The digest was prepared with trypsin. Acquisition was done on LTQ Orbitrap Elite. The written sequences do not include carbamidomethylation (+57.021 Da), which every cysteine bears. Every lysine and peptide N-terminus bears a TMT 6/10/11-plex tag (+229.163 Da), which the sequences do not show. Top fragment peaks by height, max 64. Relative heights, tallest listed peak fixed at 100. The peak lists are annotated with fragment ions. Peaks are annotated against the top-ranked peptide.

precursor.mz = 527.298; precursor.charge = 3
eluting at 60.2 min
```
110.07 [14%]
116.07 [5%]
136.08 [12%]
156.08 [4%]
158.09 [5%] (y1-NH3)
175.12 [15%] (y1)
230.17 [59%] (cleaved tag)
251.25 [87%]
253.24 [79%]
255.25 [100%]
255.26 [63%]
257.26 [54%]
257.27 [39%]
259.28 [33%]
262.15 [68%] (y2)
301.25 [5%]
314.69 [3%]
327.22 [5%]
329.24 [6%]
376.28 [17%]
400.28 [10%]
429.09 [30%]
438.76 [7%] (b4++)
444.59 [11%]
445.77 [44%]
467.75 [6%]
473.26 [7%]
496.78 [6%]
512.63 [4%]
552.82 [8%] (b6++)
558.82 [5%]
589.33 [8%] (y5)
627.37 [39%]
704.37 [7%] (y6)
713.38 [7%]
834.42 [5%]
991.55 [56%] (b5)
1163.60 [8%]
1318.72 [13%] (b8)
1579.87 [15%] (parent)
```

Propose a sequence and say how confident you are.
SKSDDLVDSR - high

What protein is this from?
Sorbin and SH3 domain containing 1 (A0A3Q2DRY3), residues 64 to 73.

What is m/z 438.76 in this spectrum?
The peak at m/z 438.76 is assigned to b4++, which represents the first 4 residues (SKSD), charge 2+.

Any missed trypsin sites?
n = 1; after K2.

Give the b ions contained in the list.
b4, b5, b6 and b8.